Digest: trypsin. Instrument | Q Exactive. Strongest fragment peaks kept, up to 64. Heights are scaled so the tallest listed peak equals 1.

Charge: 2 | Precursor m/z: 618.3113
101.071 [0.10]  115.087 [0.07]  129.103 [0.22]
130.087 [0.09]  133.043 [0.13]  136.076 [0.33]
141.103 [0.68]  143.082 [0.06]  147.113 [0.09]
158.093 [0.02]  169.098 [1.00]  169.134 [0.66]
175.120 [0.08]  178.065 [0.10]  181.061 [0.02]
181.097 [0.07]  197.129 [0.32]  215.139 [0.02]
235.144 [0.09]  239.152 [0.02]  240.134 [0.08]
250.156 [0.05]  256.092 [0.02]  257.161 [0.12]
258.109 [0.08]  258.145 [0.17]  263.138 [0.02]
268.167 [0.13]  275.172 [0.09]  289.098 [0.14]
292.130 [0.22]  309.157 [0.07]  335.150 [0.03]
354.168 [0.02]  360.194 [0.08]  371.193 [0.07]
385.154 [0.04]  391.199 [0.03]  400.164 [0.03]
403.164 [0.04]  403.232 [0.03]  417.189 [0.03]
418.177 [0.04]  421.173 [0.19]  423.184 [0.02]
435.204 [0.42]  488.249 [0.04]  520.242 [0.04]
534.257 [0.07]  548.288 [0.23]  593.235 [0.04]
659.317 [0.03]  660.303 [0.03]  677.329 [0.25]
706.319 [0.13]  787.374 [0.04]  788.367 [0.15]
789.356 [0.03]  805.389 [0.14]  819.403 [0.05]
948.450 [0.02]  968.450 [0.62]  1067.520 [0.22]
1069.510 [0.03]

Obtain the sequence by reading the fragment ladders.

Converting the precursor at m/z 618.3113 (2+) to neutral mass gives 1234.608 Da.

y series, reading in from the C-terminus, initial value water plus a proton (19.018):
y1 147.113: +128.095 = K
y2 275.172: +128.059 = Q
y3 435.204: +160.032 = C(+57.02)
y4 548.288: +113.084 = L/I
y5 677.329: +129.041 = E
y6 805.389: +128.060 = Q
y7 968.450: +163.061 = Y
y8 1067.520: +99.070 = V
The whole peptide (MH+) lies 168.10 above the last y ion, matching maybe A + P; order not shown

With a proton (1.007) as the starting point, the b ladder from the N-terminus reads:
b2 169.098: +168.091 = maybe A + P; order not shown
b3 268.167: +99.069 = V

Partial sequence: [gap 168.091]VYQELC[Carbamidomethyl]QK. Mass does not tell L from I, so L stands for either.

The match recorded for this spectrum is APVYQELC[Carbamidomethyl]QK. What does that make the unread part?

AP weighs 168.090, for the gap of 168.091.
Peptide mass: 1234.602 Da (calculated).

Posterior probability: 99%
Matched peaks:
- 169.098: b2+
- 141.103: a2+
- 169.134: PV-CO internal
- 968.450: y7+
- 435.204: y3+
- 136.076: immonium Y
- 197.129: PV internal
- 677.329: y5+
- 548.288: y4+
- 292.130: YQ internal
- 129.103: y1-H2O+
- 1067.520: y8+
- 421.173: YQE internal
- 258.145: y2-NH3+
- 788.367: y6-NH3+
- 289.098: C[Carbamidomethyl]Q internal
- 805.389: y6+
- 268.167: b3+
- 133.043: immonium C(cam)
- 257.161: y2-H2O+
- 101.071: immonium Q
- 147.113: y1+
- 275.172: y2+
- 235.144: VY-CO internal
- 130.087: y1-NH3+
- 360.194: PVY internal
- 258.109: QE internal
- 371.193: QEL internal
- 534.257: YQEL internal
- 250.156: b3-H2O+
- 385.154: ELC[Carbamidomethyl]-H2O internal
- 418.177: y3-NH3+
- 520.242: VYQE internal
- 787.374: y6-H2O+
- 403.164: ELC[Carbamidomethyl] internal
- 488.249: PVYQ internal
- 417.189: y3-H2O+
- 660.303: y5-NH3+
- 659.317: y5-H2O+
- 391.199: VYQ internal
- 263.138: VY internal
Further peaks fit a co-eluting peptide: AAGSELLEEC[Carbamidomethyl]R, charge 2, m/z 617.79; its peaks: b2+ 143.082, y1+ 175.120, y2+ 335.150, y4+ 593.235, y5+ 706.319, y6+ 819.403, y7+ 948.450